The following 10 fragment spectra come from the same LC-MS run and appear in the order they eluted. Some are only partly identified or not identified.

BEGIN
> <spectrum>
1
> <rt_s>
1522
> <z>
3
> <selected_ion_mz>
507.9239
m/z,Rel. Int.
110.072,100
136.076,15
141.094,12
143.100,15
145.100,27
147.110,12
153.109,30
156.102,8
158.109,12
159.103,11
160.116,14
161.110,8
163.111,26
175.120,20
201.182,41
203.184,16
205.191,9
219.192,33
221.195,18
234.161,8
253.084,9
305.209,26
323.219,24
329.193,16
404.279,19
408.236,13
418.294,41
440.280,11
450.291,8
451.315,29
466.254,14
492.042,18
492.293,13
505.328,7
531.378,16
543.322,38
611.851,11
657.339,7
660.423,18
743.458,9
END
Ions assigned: 175.12 is y1 +R, 329.19 is y3 +GP, 466.25 is y4 +H, 404.28 is b1 +[iTRAQ8plex]-V, 505.33 is b2 +T, 110.07 is imm(H)
Match: [iTRAQ8plex]-VTFDC[Carbamidomethyl]QHGPR via the M+1 peak
Confidence: 65%
Also possible: other, 35%

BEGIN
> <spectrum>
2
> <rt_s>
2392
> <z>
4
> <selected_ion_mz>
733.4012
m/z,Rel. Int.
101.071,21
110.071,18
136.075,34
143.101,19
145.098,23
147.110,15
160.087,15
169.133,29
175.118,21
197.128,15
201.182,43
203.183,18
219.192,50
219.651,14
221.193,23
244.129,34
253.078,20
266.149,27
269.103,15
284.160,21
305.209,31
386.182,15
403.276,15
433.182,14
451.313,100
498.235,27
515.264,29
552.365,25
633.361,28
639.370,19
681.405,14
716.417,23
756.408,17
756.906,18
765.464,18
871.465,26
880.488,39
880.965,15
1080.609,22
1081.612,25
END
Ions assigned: 451.31 is y1 +K[iTRAQ8plex], 552.37 is y2 +T, 681.41 is y3 +E, 756.41 is b9++, 871.47 is b11-H2O++, 136.08 is imm(Y), 756.91 is b9++ iso1
Match: [iTRAQ8plex]-SSVAGK[iTRAQ8plex]EEDFTVYEVETK[iTRAQ8plex]
Confidence: 60%
Also possible: other, 40%

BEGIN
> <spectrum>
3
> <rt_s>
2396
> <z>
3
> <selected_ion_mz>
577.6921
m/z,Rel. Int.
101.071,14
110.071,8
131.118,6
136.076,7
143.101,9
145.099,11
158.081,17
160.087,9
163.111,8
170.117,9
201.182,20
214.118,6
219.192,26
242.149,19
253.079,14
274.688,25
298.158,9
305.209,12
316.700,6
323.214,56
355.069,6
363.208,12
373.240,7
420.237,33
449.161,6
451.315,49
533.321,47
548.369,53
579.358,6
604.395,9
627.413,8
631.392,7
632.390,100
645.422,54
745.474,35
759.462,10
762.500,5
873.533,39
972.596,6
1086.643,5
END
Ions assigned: no ion series assigned
Match: not identified

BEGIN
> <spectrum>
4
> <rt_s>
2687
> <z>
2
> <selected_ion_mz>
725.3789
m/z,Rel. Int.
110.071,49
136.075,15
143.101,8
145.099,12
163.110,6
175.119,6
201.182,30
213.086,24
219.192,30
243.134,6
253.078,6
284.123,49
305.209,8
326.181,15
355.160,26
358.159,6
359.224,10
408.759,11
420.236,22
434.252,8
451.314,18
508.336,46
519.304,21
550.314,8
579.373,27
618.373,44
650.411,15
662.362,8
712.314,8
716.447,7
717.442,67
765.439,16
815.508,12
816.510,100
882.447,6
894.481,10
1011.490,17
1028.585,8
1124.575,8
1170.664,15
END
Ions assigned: 326.18 is y3 +HGL, 434.25 is b1 +[iTRAQ8plex]-E, 662.36 is b3 +LD, 882.45 is b5 +GY, 1011.49 is b6 +E, 1124.58 is b7 +L, 110.07 is imm(H), 136.08 is imm(Y), 305.21 is cleaved tag
Match: [iTRAQ8plex]-ELDGYELHGL
Confidence: 70%
Also possible: other, 30%

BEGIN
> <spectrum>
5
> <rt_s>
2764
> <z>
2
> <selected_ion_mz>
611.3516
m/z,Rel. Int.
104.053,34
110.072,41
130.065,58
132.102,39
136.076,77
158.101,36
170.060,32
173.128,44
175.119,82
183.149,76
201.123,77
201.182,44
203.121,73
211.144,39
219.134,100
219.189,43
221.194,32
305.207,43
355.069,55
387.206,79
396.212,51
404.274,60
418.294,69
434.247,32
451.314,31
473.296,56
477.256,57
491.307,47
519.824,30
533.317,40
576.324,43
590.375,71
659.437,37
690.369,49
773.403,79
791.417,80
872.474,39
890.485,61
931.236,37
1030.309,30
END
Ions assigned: 132.10 is y1 +L, 219.13 is y2 +S, 477.26 is b2 +[iTRAQ8plex]-GD, 576.32 is b3 +V, 690.37 is b4 +N, 791.42 is b5 +T, 890.49 is b6 +V, 201.12 is y2-H2O, 773.40 is b5-H2O, 872.47 is b6-H2O
Match: [iTRAQ8plex]-GDVNTVISL
Confidence: 99%
Also possible: none found
Bonds covered: 7 of 8

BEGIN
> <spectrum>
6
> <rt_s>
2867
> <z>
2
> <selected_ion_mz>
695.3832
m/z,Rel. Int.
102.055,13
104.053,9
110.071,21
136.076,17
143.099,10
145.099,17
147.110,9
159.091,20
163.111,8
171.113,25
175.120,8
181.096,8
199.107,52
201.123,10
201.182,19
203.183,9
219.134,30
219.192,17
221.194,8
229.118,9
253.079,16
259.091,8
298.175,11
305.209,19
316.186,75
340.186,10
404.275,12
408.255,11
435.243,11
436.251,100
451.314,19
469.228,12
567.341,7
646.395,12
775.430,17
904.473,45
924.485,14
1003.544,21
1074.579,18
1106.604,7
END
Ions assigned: 219.13 is y2 +TV, 316.19 is y3 +P, 436.25 is b1 +[iTRAQ8plex]-M, 646.40 is b3 +PI, 775.43 is b4 +E, 904.47 is b5 +E, 1003.54 is b6 +V, 1074.58 is b7 +A, 201.12 is y2-H2O, 298.18 is y3-H2O, 408.26 is a1, 171.11 is int. VA, 181.10 is int. PT-H2O, 199.11 is int. PT, 229.12 is int. EV, 259.09 is int. EE, 340.19 is int. PIE, 469.23 is int. PIEE, 102.06 is imm(E), 104.05 is imm(M)
Match: [iTRAQ8plex]-MPIEEVAPTV
Confidence: 99%
Also possible: none found
Bonds covered: 7 of 9
Source protein: Putative glycine--tRNA ligase (C7M84_013897, A0A3R7Q420)

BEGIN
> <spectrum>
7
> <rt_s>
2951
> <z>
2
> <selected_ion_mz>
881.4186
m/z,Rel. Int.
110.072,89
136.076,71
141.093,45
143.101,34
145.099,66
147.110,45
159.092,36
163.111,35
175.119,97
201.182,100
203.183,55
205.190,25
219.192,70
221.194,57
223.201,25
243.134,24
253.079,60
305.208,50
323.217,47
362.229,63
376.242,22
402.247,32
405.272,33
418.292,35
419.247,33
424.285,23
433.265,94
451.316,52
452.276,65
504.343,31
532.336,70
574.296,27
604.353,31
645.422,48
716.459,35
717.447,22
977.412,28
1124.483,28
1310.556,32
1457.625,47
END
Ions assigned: 175.12 is y1 +R, 402.25 is y3 +LN, 574.30 is y5 +GN[Deamidated], 977.41 is y9, 1124.48 is y10 +F, 1310.56 is y11 +W, 424.29 is a1, 159.09 is imm(W)
Match: [iTRAQ8plex]-FWFGGC[Carbamidomethyl]EGN[Deamidated]LNR
Confidence: 85%
Also possible: [iTRAQ8plex]-FWFGGC[Carbamidomethyl]EGNLN[Deamidated]R, 10%
Positional isomers that this scan does not fully resolve.
Bonds covered: 6 of 11
Source protein: Lacunin (C7M84_016398, A0A423SN99)

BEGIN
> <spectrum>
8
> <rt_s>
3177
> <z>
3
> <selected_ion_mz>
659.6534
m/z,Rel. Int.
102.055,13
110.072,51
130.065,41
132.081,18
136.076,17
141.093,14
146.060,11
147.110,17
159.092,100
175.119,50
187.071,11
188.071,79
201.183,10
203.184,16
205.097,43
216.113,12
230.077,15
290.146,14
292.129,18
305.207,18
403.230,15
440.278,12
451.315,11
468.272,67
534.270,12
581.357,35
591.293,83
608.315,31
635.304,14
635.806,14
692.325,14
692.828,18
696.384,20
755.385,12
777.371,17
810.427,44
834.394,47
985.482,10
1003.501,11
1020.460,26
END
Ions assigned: 175.12 is y1 +R, 290.15 is y2 +D, 403.23 is y3 +I, 534.27 is y4 +M, 591.29 is y5 +G, 777.37 is y6 +W, 834.39 is y7 +G, 1020.46 is y9 +GE, 468.27 is b1 +[iTRAQ8plex]-Y, 581.36 is b2 +L, 696.38 is b3 +N[Deamidated], 810.43 is b4 +N, 440.28 is a1, 187.07 is int. GE, 205.10 is int. FG, 230.08 is int. N[Deamidated]N, 102.06 is imm(E), 136.08 is imm(Y), 159.09 is imm(W)
Match: [iTRAQ8plex]-YLN[Deamidated]NFGEGWGMIDR
Confidence: 95%
Also possible: [iTRAQ8plex]-YLNN[Deamidated]FGEGWGMIDR, 5%
Positional isomers that this scan does not fully resolve.
Bonds covered: 12 of 13

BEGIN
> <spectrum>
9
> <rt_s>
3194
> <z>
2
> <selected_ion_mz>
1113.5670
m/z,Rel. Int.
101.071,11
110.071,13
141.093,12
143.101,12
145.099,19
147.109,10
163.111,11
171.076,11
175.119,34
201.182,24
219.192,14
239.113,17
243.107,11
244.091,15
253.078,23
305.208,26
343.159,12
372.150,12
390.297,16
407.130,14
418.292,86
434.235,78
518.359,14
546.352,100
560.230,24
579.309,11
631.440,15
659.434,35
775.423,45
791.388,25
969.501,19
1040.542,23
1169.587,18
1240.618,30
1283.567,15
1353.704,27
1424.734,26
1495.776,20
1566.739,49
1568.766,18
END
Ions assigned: 175.12 is y1 +R, 434.24 is y4 +GTT, 791.39 is y7 +IED, 1283.57 is y11, 418.29 is b1 +[iTRAQ8plex]-L, 546.35 is b2 +Q, 659.43 is b3 +I, 390.30 is a1, 518.36 is a2, 631.44 is a3, 101.07 is imm(Q)
Match: [iTRAQ8plex]-LQIPADTFEDIEDGTTR via the M+1 peak
Confidence: 90%
Also possible: none found
Bonds covered: 7 of 16
Source protein: Dystroglycan 1 (C7M84_010936, A0A3R7M210)

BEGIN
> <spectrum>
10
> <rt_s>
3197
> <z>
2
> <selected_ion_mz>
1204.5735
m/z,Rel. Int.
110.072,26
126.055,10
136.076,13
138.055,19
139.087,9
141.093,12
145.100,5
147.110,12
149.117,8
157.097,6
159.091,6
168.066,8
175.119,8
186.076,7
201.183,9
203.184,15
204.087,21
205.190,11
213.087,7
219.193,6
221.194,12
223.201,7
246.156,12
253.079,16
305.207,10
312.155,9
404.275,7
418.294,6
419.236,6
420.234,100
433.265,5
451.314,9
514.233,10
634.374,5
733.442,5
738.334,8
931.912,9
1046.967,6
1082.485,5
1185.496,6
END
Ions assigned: 1185.50 is b7, 931.91 is b14++, 1046.97 is b16++ +VM, 1082.49 is b17++ +A, 312.16 is int. PDV, 514.23 is int. PDVMA, 110.07 is imm(H), 136.08 is imm(Y)
Match: [iTRAQ8plex]-DPC[Carbamidomethyl]EYTDVAASHPDVMAIL
Confidence: 75%
Also possible: other, 25%

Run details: The origin of the sample is Penaeus vannamei. Shrimp (Penaeus vannamei) were injected with dsRNA against interferon regulatory factor (PvIRF) or control EGFP dsRNA, then infected with white spot syndrome virus 12 h later. Hepatopancreas was collected 12 h after infection, pooled into three subgroups per group, and profiled by iTRAQ quantitative proteomics. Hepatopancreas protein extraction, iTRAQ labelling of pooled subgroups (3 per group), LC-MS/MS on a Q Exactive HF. Sample conditions: material: hepatopancreas; treatment: white spot syndrome virus infection; time: 12 h post infection. Digestion was done with trypsin. Which instrument? Q Exactive HF.